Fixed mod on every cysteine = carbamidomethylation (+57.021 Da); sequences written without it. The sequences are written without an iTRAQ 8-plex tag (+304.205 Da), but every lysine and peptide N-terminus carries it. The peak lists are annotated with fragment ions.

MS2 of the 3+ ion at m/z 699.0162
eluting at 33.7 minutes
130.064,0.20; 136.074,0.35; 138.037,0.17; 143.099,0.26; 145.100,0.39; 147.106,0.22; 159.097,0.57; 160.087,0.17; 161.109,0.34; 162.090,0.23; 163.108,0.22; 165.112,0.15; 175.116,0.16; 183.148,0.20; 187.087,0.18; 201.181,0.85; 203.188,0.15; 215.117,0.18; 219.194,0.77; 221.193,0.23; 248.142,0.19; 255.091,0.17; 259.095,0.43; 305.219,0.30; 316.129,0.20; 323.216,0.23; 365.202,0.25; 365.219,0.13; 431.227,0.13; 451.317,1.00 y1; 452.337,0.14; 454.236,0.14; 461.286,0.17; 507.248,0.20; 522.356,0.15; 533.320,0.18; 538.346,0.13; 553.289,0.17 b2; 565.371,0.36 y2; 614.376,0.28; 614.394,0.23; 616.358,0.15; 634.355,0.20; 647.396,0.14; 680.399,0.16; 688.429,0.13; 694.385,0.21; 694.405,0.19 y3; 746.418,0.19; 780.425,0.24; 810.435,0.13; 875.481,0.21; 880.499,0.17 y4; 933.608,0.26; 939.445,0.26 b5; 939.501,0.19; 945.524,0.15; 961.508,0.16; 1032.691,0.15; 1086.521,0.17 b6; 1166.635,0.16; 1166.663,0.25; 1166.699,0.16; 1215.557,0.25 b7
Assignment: TM[Oxidation]WAEFEWENK
Estimated probability: 99%
Competing matches: -
Modifications: oxidation on M2; Error: -3.5 ppm; Bonds covered: 7 of 10; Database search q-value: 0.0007

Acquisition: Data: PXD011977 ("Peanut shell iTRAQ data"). Species: Arachis hypogaea. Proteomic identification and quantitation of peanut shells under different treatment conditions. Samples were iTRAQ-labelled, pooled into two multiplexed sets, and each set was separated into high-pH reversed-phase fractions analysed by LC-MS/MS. Conditions of this sample: run type: fraction series; material: shell; extract: high-pH reversed-phase peptide fraction; itraq channels: mixed treatment conditions. Protease used: trypsin. Measurements were performed with TripleTOF 5600 as the instrument.